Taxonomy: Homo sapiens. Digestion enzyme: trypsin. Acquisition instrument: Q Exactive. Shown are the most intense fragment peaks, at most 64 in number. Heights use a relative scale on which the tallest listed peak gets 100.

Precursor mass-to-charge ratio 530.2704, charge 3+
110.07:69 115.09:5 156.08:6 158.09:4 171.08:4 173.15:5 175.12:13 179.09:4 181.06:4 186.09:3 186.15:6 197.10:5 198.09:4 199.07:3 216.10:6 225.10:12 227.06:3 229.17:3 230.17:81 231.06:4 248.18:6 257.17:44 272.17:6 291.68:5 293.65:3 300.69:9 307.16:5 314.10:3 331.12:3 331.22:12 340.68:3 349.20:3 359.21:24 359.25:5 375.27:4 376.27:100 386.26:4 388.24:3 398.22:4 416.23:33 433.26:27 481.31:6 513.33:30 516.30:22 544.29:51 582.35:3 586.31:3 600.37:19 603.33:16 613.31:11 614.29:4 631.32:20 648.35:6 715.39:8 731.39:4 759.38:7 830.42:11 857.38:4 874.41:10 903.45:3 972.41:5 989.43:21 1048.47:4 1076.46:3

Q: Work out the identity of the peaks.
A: y(1) 376.27 | y(2) 513.33 | y(2)^2 257.17 | y(3) 600.37 | y(3)^2 300.69 | y(4) 715.39 | y(5) 830.42 | b(1) 359.21 | b(2) 416.23 | b(3) 544.29 | b(4) 631.32 | b(5) 759.38 | b(6) 874.41 | b(7) 989.43 | b(8) 1076.46 | y(1)-17 359.25 | y(3)-18 582.35 | y(3)-18^2 291.68 | y(4)-18^2 349.20 | b(2)-18 398.22 | b(4)-18 613.31 | b(4)-17 614.29 | b(6)-17 857.38 | b(7)-17 972.41 | a(1) 331.22 | a(2) 388.24 | a(3) 516.30 | a(4) 603.33 | a(5) 731.39 | a(8) 1048.47 | int GQ-28 158.09 | int GQ 186.09 | int SH-28 197.10 | int QS-18 198.09 | int QS 216.10 | int SH 225.10 | int DD 231.06 | int SQD 331.12 | imm(H) 110.07 | intact tag 230.17

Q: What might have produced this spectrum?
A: [+229.1629]-EGQSQDDSHK[+229.1629]
Confidence: 0.99
Other candidates: none

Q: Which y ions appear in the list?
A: y1, y2, y3, y4 and y5.

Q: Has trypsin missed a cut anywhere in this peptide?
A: Count: 0.

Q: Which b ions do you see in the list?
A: b1, b2, b3, b4, b5, b6, b7 and b8.

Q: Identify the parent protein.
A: rRNA N(6)-adenosine-methyltransferase ZCCHC4 (ZCCHC4, Q9H5U6), residues 299 to 308.